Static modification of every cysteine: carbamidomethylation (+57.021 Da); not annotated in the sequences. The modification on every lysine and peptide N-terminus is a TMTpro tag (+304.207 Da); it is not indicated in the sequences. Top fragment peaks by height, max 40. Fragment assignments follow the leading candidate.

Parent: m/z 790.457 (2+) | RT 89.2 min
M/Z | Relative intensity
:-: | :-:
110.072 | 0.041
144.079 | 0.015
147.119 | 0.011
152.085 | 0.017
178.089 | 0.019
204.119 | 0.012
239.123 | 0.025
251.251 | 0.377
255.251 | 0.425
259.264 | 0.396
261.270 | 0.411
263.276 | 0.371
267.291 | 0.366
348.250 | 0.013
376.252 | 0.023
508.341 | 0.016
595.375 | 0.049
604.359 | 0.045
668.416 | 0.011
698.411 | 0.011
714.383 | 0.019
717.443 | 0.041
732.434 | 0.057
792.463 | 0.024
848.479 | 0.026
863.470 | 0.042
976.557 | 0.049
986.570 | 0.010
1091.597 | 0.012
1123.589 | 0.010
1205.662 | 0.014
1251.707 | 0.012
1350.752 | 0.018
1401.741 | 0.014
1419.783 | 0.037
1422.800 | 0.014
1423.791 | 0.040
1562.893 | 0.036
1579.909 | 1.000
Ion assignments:
1579.909 parent
732.434 y(4)
976.557 y(6)
595.375 y(3)
604.359 b(3)
863.470 y(5)
717.443 b(4)
110.072 H immonium
848.479 b(5)
376.252 b(1)
508.341 y(2)
348.250 a(1)
1091.597 y(7)
Candidate: ALDLMHSGK (90%)
Mods: only the fixed ones
Theoretical neutral mass: 1578.9049 Da
Share of listed intensity explained: 34%
Backbone bonds with an ion: 7 of 8
Species: Cricetulus griseus
Observed mass: 1578.899 Da

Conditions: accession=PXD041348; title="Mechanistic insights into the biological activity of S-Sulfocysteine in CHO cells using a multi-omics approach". Taxon: Cricetulus griseus. Sample conditions: run type: fraction series; strain: CHO-K1 GS; material: cells; extract: tryptic peptides, high pH reversed-phase fraction; fraction: fraction 3. Proteins were cut into peptides with trypsin. Spectrometer: timsTOF Pro.